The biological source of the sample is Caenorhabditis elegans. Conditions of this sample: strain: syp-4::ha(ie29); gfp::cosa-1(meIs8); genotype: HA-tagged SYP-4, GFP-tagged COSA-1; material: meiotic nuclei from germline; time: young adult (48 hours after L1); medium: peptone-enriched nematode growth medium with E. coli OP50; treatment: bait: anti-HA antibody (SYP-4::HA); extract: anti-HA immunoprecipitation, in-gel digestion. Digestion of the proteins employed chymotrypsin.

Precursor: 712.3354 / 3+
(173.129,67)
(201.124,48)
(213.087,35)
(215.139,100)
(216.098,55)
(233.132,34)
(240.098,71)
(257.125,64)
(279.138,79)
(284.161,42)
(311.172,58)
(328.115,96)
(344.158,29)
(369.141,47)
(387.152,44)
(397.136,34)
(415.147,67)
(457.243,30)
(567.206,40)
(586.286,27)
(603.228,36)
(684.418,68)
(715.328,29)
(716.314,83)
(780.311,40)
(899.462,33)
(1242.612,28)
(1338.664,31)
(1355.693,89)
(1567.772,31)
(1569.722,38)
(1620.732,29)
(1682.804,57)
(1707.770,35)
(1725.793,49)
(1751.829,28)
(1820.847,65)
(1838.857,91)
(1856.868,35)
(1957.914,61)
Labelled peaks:
m/z 279.14: y2+
m/z 780.31: y7+
m/z 201.12: b2+
m/z 457.24: b4+
m/z 586.29: b5+
m/z 715.33: b6+
m/z 1355.69: b11+
m/z 1567.77: b13+
m/z 1682.80: b14+
m/z 1856.87: b16+
m/z 215.14: y2-CH4SO+
m/z 716.31: y7-CH4SO+
m/z 1957.91: y17-CH4SO+
m/z 311.17: b3-H2O+
m/z 1338.66: b11-NH3+
m/z 1751.83: b15-H2O+
m/z 1838.86: b16-H2O+
m/z 173.13: a2+
m/z 328.12: internal-PDD
m/z 344.16: internal-SQQ
m/z 369.14: internal-QEE-H2O
m/z 387.15: internal-QEE
m/z 415.15: internal-PDDS
Peptide candidates:
1. LSQQEEQKKQQPDDSSM(ox)L, 90%
Chemical formula: C86H143N25O36S; Calculated monoisotopic mass: 2133.9848 Da; Precursor mass error: -0.2 ppm; Intensity explained: 63%; Cleavages seen: 8 of 17; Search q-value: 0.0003; Observed mass: 2133.984 Da